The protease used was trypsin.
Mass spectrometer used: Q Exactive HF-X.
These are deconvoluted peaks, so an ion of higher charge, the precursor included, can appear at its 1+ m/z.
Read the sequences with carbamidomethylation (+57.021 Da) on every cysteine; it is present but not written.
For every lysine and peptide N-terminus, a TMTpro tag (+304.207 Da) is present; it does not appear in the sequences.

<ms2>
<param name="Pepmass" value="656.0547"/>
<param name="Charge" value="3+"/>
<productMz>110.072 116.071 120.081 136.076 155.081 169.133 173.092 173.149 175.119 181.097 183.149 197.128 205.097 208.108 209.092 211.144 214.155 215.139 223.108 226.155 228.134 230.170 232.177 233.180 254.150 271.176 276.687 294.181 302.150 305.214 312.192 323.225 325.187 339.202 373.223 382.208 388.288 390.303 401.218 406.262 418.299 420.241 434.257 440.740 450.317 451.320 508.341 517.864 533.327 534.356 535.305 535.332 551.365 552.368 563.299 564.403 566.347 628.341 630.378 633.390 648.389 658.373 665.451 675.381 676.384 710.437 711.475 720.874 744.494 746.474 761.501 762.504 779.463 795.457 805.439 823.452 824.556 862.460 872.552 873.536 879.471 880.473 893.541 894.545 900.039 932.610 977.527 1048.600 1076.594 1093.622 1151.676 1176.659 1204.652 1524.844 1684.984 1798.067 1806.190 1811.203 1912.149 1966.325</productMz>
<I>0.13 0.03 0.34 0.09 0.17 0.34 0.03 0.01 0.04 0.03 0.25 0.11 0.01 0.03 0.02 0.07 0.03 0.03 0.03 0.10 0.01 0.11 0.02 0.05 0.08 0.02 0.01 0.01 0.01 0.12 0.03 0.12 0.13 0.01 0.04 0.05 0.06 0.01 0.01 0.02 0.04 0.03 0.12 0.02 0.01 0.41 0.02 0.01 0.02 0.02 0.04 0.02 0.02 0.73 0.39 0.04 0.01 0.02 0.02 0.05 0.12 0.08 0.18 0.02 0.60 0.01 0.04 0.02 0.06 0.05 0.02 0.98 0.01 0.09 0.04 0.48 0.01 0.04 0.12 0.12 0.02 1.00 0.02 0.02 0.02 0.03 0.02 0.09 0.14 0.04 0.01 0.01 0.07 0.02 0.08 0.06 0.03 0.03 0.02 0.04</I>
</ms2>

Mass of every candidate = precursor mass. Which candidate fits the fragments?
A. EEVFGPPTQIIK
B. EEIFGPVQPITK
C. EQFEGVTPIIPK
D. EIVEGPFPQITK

Best fit: B

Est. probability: 99%
Assigned peaks:
880.473	b5
762.504	y4
552.368	y2
676.384	b3
823.452	b4
451.320	y1
563.299	b2
120.081	Imm-F
169.133	int PV-CO
183.149	int PI-CO
665.451	y3
155.081	int GP
1076.594	b7
325.187	int PVQ
648.389	a3
872.552	y5-H2O
434.257	b1
873.536	y5-NH3
305.214	cleaved tag
197.128	int PV
795.457	a4
1048.600	a7
254.150	int GPV
658.373	b3-H2O
211.144	int PI
1204.652	b8
744.494	y4-H2O
382.208	int GPVQ
535.305	a2
862.460	b5-H2O
805.439	b4-H2O
312.192	int PIT
215.139	int IT
977.527	b6
534.356	y2-H2O
406.262	a1
205.097	int FG
228.134	int VQ
401.218	int FGPV
339.202	int QPI
1176.659	a8
276.687	y2 2+
294.181	int PIT-H2O
302.150	int FGP